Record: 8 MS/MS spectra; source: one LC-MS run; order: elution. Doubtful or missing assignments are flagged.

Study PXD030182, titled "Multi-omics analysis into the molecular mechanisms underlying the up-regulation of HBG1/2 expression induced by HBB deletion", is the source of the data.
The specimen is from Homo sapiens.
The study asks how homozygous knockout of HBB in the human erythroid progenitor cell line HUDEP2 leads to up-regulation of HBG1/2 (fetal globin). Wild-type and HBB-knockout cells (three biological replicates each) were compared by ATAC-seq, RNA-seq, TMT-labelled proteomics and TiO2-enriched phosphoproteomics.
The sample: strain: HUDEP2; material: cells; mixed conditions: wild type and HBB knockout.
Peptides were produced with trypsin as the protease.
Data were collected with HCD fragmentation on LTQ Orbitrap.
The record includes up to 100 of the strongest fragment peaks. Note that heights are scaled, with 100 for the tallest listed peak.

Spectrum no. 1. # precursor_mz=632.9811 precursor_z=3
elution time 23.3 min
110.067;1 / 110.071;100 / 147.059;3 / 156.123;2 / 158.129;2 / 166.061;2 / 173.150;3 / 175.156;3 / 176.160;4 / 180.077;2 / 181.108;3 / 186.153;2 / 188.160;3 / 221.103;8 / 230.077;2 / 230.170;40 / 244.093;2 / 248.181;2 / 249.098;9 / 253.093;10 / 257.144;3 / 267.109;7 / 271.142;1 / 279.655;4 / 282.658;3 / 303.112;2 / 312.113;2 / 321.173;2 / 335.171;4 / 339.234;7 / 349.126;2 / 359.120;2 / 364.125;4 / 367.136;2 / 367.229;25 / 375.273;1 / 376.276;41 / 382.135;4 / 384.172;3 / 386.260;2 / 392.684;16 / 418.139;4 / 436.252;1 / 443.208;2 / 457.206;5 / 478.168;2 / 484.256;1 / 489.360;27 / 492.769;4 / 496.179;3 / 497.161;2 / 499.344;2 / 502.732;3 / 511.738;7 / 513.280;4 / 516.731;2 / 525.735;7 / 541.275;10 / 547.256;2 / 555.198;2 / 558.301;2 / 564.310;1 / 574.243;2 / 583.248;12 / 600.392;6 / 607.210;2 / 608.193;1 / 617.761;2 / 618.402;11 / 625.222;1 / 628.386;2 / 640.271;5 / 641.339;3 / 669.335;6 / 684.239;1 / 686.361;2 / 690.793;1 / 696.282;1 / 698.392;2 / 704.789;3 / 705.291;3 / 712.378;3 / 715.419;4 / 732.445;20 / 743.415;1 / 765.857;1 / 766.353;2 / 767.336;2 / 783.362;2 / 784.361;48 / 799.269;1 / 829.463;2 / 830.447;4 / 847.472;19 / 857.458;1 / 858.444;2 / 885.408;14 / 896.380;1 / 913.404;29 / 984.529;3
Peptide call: [+229.1629]-HC[+71.0371]QDEHDNEIK[+229.1629] - fairly high
Peak assignments: 376.276 y1, 489.360 y2, 618.402 y3, 732.445 y4, 847.472 y5, 984.529 y6, 492.769 y6(2+), 765.857 y10(2+), 367.229 b1, 541.275 b2, 271.142 b2(2+), 669.335 b3, 335.171 b3(2+), 784.361 b4, 392.684 b4(2+), 913.404 b5, 457.206 b5(2+), 525.735 b6(2+), 583.248 b7(2+), 640.271 b8(2+), 704.789 b9(2+), 600.392 y3-H2O, 715.419 y4-NH3, 829.463 y5-H2O, 830.447 y5-NH3, 484.256 y6-NH3(2+), 766.353 b4-H2O, 767.336 b4-NH3, 384.172 b4-NH3(2+), 896.380 b5-NH3, 516.731 b6-H2O(2+), 574.243 b7-H2O(2+), 696.282 b9-NH3(2+), 339.234 a1, 513.280 a2, 641.339 a3, 885.408 a5, 230.077 internal-DN, 244.093 internal-QD, 249.098 internal-EH-H2O, 253.093 internal-HD, 267.109 internal-EH, 303.112 internal-C[+71.0371]Q, 359.120 internal-DNE, 364.125 internal-DEH-H2O, 367.136 internal-HDN, 382.135 internal-DEH, 418.139 internal-C[+71.0371]QD, 496.179 internal-EHDN, 497.161 internal-DEHD, 110.071 H immonium, 230.170 whole tag, 705.291 b9(2+) M+1

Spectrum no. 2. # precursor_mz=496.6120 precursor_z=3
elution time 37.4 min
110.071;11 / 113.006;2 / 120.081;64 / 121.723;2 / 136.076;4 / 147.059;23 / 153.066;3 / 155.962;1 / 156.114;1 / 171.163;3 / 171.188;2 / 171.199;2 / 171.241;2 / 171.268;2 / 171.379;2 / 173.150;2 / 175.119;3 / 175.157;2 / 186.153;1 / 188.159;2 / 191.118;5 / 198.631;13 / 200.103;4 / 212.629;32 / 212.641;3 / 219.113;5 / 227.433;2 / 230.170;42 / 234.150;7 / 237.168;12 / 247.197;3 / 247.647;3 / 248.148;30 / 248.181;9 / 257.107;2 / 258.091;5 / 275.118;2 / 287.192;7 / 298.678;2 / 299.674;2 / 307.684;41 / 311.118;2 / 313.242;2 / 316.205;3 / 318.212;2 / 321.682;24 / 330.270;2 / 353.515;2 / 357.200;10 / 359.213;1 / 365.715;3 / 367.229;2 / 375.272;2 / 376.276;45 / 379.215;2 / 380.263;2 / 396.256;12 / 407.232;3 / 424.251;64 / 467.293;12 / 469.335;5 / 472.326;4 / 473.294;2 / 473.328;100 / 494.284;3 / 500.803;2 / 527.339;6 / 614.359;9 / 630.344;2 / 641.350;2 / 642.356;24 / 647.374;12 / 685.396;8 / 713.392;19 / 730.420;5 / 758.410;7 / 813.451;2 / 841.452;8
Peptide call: [+229.1629]-GHAFAQC[+71.0371]PK[+229.1629] - fairly high
Peak assignments: 376.276 y1, 473.328 y2, 237.168 y2(2+), 647.374 y3, 287.192 b1, 424.251 b2, 212.629 b2(2+), 248.148 b3(2+), 642.356 b4, 321.682 b4(2+), 713.392 b5, 357.200 b5(2+), 841.452 b6, 630.344 y3-NH3, 758.410 y4-NH3, 396.256 a2, 467.293 a3, 614.359 a4, 685.396 a5, 813.451 a6, 191.118 internal-AF-CO, 200.103 internal-AQ, 219.113 internal-AF, 110.071 H immonium, 120.081 F immonium, 230.170 whole tag

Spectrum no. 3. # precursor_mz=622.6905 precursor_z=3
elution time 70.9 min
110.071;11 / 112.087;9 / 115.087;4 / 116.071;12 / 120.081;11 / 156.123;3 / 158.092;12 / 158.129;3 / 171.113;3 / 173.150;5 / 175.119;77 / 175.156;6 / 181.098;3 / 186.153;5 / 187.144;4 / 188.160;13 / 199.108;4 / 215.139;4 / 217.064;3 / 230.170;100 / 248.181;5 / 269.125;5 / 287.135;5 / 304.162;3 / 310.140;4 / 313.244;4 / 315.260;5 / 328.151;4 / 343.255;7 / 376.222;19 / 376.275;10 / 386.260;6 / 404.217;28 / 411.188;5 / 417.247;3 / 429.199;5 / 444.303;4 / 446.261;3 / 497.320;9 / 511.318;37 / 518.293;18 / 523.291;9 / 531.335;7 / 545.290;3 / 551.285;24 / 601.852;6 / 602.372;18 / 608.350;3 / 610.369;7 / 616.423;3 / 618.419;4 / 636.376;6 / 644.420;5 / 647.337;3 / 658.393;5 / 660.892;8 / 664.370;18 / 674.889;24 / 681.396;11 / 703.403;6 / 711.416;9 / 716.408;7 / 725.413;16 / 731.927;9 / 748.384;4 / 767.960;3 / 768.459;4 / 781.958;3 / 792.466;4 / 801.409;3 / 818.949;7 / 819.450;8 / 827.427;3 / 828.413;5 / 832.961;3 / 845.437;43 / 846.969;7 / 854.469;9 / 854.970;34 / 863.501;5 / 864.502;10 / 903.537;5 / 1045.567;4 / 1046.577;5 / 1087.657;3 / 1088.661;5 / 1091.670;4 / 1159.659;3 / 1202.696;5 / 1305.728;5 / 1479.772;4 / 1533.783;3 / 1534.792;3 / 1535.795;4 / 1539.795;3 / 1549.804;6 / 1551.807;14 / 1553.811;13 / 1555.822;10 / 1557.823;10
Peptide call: [+229.1629]-C[+71.0371]FIK[+229.1629]PTETLER - fairly high
Peak assignments: 175.119 y1, 304.162 y2, 417.247 y3, 518.293 y4, 647.337 y5, 748.384 y6, 845.437 y7, 1202.696 y8, 601.852 y8(2+), 658.393 y9(2+), 731.927 y10(2+), 404.217 b1, 551.285 b2, 664.370 b3, 511.318 b4(2+), 610.369 b6(2+), 674.889 b7(2+), 725.413 b8(2+), 781.958 b9(2+), 158.092 y1-NH3, 287.135 y2-NH3, 827.427 y7-H2O, 828.413 y7-NH3, 716.408 b8-H2O(2+), 376.222 a1, 523.291 a2, 636.376 a3, 171.113 internal-PT-CO, 181.098 internal-PT-H2O, 187.144 internal-TL-CO, 199.108 internal-PT, 215.139 internal-TL, 310.140 internal-PTE-H2O, 328.151 internal-PTE, 429.199 internal-PTET, 618.419 internal-FIK[+229.1629], 112.087 R-NH3 immonium, 120.081 F immonium, 230.170 whole tag

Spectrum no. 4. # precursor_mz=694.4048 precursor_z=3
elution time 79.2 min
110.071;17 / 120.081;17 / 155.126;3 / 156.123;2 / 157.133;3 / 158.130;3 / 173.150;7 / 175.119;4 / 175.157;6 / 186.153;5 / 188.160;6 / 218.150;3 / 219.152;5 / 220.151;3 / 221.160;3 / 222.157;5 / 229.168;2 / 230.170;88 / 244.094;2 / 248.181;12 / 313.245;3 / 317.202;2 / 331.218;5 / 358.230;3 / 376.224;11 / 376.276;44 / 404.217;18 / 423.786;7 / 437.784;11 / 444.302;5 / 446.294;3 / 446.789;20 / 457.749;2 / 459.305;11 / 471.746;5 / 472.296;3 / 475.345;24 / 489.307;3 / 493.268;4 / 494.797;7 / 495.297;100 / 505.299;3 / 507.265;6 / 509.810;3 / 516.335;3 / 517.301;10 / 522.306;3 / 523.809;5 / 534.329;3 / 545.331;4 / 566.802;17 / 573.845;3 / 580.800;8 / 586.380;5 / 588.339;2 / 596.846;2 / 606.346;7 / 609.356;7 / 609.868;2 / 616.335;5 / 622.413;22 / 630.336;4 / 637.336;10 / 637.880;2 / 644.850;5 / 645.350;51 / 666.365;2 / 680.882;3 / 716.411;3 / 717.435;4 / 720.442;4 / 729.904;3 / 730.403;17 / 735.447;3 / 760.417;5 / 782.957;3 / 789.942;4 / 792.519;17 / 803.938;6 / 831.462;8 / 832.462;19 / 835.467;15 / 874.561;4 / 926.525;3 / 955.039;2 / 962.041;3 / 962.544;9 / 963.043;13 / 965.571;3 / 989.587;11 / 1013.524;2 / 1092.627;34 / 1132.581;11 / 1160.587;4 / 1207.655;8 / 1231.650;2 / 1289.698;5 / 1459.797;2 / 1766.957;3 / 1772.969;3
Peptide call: [+229.1629]-C[+71.0371]LK[+229.1629]DGAGDVAFVK[+229.1629] - fairly high
Peak assignments: 376.276 y1, 475.345 y2, 622.413 y3, 792.519 y5, 1092.627 y9, 1207.655 y10, 782.957 y11(2+), 522.306 y11(3+), 404.217 b1, 517.301 b2, 874.561 b3, 437.784 b3(2+), 989.587 b4, 495.297 b4(2+), 523.809 b5(2+), 1289.698 b8, 645.350 b8(2+), 1459.797 b10, 730.403 b10(2+), 803.938 b11(2+), 376.224 a1, 489.307 a2, 244.094 internal-DGA, 586.380 internal-LK[+229.1629]D, 120.081 F immonium, 230.170 whole tag

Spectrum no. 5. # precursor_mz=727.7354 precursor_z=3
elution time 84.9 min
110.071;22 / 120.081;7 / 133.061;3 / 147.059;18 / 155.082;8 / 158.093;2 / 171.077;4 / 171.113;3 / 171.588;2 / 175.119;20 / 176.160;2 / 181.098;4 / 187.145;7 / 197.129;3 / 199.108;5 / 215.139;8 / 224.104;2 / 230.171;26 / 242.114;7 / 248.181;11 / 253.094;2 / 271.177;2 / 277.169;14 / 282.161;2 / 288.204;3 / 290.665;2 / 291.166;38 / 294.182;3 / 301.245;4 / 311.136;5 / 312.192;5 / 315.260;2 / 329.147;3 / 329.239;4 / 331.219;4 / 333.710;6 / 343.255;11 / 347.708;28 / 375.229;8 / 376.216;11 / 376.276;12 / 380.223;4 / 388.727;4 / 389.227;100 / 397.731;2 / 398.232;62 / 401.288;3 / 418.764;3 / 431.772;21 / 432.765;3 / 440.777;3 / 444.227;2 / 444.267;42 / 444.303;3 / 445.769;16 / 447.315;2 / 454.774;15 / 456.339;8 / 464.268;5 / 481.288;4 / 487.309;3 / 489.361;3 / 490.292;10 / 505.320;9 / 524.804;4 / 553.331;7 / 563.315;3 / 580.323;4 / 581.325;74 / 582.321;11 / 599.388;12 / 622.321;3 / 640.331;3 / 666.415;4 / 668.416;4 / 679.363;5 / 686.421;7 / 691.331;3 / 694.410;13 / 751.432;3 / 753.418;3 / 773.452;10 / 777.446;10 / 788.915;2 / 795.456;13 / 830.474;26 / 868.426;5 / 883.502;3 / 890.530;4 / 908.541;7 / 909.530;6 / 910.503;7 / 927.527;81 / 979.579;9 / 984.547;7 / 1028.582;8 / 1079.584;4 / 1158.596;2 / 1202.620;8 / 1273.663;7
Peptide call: [+229.1629]-VDHLTLAC[+71.0371]TPGSSPTLLR - fairly high
Peak assignments: 175.119 y1, 288.204 y2, 401.288 y3, 599.388 y5, 686.421 y6, 773.452 y7, 830.474 y8, 927.527 y9, 464.268 y9(2+), 1028.582 y10, 1202.620 y11, 1273.663 y12, 329.239 b1, 444.267 b2, 581.325 b3, 291.166 b3(2+), 694.410 b4, 347.708 b4(2+), 795.456 b5, 398.232 b5(2+), 908.541 b6, 454.774 b6(2+), 979.579 b7, 490.292 b7(2+), 158.093 y1-NH3, 271.177 y2-NH3, 668.416 y6-H2O, 910.503 y9-NH3, 563.315 b3-H2O, 282.161 b3-H2O(2+), 777.446 b5-H2O, 389.227 b5-H2O(2+), 890.530 b6-H2O, 445.769 b6-H2O(2+), 481.288 b7-H2O(2+), 301.245 a1, 553.331 a3, 666.415 a4, 155.082 internal-PG, 171.113 internal-TP-CO, 181.098 internal-TP-H2O, 187.145 internal-LT-CO, 197.129 internal-LT-H2O, 199.108 internal-TP, 215.139 internal-LT, 224.104 internal-PGS-H2O, 242.114 internal-PGS, 253.094 internal-DH, 294.182 internal-PTL-H2O, 312.192 internal-PTL, 329.147 internal-PGSS, 110.071 H immonium, 230.171 whole tag

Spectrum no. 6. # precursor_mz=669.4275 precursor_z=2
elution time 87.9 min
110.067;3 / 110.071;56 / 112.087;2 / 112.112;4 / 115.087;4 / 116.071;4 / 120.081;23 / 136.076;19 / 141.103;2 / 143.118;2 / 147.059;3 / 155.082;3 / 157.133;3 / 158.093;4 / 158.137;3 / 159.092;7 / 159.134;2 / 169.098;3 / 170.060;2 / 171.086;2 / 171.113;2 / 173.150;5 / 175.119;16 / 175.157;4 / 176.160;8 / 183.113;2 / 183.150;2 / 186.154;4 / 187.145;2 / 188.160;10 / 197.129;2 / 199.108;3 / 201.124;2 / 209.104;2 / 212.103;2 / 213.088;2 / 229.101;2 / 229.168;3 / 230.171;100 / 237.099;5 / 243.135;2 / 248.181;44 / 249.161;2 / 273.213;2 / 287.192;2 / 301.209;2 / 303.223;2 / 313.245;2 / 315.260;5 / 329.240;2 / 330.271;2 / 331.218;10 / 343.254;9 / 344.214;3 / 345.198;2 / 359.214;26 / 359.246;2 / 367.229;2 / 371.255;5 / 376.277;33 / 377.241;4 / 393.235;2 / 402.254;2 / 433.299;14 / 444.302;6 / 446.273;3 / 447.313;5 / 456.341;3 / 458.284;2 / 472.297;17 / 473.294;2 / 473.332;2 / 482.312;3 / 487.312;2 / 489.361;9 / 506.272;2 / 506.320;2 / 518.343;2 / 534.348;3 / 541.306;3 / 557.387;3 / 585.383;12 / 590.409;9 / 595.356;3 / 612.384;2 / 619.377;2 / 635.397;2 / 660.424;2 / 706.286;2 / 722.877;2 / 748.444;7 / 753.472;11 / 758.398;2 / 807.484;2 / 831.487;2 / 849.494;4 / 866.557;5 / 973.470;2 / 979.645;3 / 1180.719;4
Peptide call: [TMT6plex]-EIIYTLK[TMT6plex] - low; or [TMT6plex]-EILYTLK[TMT6plex] - low
I/L variants: identical fragment masses.
Peak assignments (top candidate): 376.277 y1, 489.361 y2, 590.409 y3, 753.472 y4, 377.241 y4(2+), 866.557 y5, 979.645 y6, 359.214 b1, 472.297 b2, 585.383 b3, 748.444 b4, 849.494 b5, 359.246 y1-NH3, 831.487 b5-H2O, 331.218 a1, 444.302 a2, 557.387 a3, 660.424 precursor-H2O(2+), 136.076 Y immonium, 230.171 whole tag

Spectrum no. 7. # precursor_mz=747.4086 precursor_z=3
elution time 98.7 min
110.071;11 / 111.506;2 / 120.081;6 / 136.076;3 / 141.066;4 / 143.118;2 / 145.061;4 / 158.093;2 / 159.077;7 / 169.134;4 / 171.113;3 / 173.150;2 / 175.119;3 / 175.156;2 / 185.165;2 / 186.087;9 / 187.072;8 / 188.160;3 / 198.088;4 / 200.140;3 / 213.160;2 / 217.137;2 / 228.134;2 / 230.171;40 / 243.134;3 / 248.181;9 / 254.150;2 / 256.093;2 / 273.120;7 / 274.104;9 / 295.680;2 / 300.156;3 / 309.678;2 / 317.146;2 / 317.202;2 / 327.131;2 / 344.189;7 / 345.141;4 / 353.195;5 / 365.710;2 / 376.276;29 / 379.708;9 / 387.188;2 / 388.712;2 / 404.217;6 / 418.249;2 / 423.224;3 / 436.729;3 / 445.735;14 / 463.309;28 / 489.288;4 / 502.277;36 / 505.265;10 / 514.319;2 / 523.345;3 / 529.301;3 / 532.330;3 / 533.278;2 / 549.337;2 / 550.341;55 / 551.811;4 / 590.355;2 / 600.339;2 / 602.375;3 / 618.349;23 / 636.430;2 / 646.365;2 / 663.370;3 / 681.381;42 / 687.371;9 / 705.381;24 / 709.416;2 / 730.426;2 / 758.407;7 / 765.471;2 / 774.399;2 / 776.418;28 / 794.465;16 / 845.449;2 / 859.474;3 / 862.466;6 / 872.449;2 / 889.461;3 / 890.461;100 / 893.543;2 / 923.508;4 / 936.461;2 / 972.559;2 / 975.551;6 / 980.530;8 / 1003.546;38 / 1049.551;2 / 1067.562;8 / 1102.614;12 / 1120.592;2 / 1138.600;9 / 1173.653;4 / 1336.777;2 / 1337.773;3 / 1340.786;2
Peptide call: [+229.1629]-C[+71.0371]TLSANLVASGELMSSK[+229.1629] - fairly high
Peak assignments: 376.276 y1, 463.309 y2, 550.341 y3, 681.381 y4, 794.465 y5, 923.508 y6, 980.530 y7, 1067.562 y8, 1138.600 y9, 404.217 b1, 505.265 b2, 618.349 b3, 705.381 b4, 776.418 b5, 890.461 b6, 1003.546 b7, 1102.614 b8, 1173.653 b9, 532.330 y3-H2O, 663.370 y4-H2O, 1049.551 y8-H2O, 1120.592 y9-H2O, 859.474 y15-H2O(2+), 600.339 b3-H2O, 687.371 b4-H2O, 758.407 b5-H2O, 872.449 b6-H2O, 590.355 a3, 862.466 a6, 975.551 a7, 141.066 internal-SA-H2O, 143.118 internal-VA-CO, 145.061 internal-SG, 158.093 internal-AN-CO, 159.077 internal-SA, 171.113 internal-VA, 185.165 internal-LV-CO, 186.087 internal-AN, 187.072 internal-GE, 200.140 internal-NL-CO, 213.160 internal-LV, 228.134 internal-NL, 243.134 internal-EL, 256.093 internal-SGE-H2O, 273.120 internal-SAN, 274.104 internal-SGE, 300.156 internal-GEL, 345.141 internal-ASGE, 387.188 internal-SGEL, 230.171 whole tag

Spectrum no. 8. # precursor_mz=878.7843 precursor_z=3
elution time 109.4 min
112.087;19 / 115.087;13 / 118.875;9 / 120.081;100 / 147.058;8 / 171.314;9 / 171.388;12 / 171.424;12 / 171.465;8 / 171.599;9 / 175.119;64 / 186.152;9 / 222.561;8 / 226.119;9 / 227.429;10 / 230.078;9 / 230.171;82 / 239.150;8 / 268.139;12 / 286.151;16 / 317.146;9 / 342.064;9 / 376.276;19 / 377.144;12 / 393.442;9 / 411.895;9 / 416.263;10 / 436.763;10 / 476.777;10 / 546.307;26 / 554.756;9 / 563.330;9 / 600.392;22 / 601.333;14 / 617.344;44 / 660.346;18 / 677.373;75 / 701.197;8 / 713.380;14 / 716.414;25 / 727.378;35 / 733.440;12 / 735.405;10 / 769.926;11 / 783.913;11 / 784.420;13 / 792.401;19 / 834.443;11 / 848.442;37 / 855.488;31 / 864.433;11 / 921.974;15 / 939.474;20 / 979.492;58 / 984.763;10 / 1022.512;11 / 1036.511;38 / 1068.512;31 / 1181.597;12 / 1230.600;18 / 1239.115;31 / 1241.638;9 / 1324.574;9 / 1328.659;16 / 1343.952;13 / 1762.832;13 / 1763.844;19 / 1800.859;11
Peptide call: [+229.1629]-TNTAVRPYC[+71.0371]FIEFDNFIQR - fairly high
Peak assignments: 175.119 y1, 416.263 y3, 563.330 y4, 677.373 y5, 792.401 y6, 939.474 y7, 1068.512 y8, 1181.597 y9, 1328.659 y10, 1762.832 y13, 546.307 b3, 617.344 b4, 716.414 b5, 436.763 b6(2+), 727.378 b10(2+), 783.913 b11(2+), 848.442 b12(2+), 921.974 b13(2+), 979.492 b14(2+), 1036.511 b15(2+), 286.151 y2-NH3, 660.346 y5-NH3, 855.488 b6-NH3, 476.777 b7-NH3(2+), 230.078 internal-DN, 377.144 internal-FDN, 112.087 R-NH3 immonium, 120.081 F immonium, 230.171 whole tag, 784.420 b11(2+) M+1, 1763.844 y13 M+1